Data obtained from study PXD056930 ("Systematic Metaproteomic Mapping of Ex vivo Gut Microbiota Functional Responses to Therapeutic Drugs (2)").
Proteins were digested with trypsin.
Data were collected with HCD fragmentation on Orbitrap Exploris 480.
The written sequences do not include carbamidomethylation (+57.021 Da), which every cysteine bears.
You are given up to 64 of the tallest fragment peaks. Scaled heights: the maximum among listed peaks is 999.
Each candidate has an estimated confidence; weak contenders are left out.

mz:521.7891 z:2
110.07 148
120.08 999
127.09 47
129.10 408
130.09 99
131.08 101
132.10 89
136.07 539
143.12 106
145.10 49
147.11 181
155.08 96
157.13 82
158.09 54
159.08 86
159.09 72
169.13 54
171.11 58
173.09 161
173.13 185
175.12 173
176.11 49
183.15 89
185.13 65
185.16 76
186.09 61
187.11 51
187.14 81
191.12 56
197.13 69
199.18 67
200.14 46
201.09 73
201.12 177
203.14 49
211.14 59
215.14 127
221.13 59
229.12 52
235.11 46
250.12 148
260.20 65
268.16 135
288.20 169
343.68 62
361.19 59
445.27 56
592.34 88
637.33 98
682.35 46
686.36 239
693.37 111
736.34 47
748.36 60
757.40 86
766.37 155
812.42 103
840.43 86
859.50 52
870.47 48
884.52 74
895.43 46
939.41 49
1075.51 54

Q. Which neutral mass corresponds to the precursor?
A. It is 1041.564 Da, since (m/z − 1.00728) × 2 gives that value.

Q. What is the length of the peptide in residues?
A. 9 residues long.

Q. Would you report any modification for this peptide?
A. No.

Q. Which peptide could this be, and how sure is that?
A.
1. ATLAPVEWR, probability 99%

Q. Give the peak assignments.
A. 145.10 a2, 155.08 b2-H2O, 158.09 y1-NH3, 159.09 Imm-W, 173.09 b2, 175.12 y1, 268.16 b3-H2O, 343.68 y5^2+, 361.19 y2, 686.36 y5, 757.40 y6, 870.47 y7

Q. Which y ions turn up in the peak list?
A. y1, y2, y5, y6 and y7.